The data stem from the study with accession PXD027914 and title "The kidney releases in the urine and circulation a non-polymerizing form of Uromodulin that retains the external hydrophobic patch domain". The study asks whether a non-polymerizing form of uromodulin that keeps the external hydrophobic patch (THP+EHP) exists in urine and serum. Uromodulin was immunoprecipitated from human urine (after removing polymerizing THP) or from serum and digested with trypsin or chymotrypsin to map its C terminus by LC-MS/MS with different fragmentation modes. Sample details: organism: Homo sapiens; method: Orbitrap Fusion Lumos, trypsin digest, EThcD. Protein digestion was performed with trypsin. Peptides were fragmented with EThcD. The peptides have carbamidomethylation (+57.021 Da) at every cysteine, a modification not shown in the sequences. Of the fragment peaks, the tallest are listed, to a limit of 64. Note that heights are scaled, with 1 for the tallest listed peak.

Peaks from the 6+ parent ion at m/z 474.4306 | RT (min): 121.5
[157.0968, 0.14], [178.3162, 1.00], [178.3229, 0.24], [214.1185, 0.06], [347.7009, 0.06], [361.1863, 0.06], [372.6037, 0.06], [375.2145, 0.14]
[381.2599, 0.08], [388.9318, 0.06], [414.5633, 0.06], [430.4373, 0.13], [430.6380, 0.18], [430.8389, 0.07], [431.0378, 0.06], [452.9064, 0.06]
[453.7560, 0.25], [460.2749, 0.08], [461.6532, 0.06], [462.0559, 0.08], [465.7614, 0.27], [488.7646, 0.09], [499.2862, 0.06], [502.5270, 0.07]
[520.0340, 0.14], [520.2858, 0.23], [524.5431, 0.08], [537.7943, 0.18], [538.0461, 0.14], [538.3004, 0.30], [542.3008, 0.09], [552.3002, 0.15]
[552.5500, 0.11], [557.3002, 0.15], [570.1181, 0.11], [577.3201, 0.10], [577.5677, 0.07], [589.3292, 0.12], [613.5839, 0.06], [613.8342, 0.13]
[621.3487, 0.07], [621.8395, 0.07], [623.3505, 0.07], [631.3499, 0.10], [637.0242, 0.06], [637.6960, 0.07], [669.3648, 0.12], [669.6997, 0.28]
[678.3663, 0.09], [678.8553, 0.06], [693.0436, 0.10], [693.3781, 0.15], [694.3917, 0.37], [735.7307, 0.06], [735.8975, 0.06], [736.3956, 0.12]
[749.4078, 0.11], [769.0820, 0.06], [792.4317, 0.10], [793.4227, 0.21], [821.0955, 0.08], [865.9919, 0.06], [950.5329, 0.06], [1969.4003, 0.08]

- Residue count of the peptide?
  Its length is 25 residues.

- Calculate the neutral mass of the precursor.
  The neutral mass is 2840.540 Da, from (m/z − 1.00728) × 6.

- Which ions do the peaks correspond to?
  538.3004 [y4]; 694.3917 [y6]; 347.7009 [y6(2+)]; 375.2145 [z3]; 621.3487 [z5]; 678.3663 [z6]; 749.4078 [z7]; 577.3201 [z16(3+)]; 631.3499 [b16(3+)]; 669.3648 [b17(3+)]; 693.0436 [b18(3+)]; 735.7307 [b20(3+)]; 381.2599 [c3]; 488.7646 [c8(2+)]; 557.3002 [c9(2+)]; 414.5633 [c10(3+)]; 678.8553 [c11(2+)]; 452.9064 [c11(3+)]; 637.0242 [c16(3+)]; 669.6997 [b17(3+) iso1]; 693.3781 [b18(3+) iso1]

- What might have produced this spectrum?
  LLHTIDEHHKDINLLVNAAGVFFPK, 0.99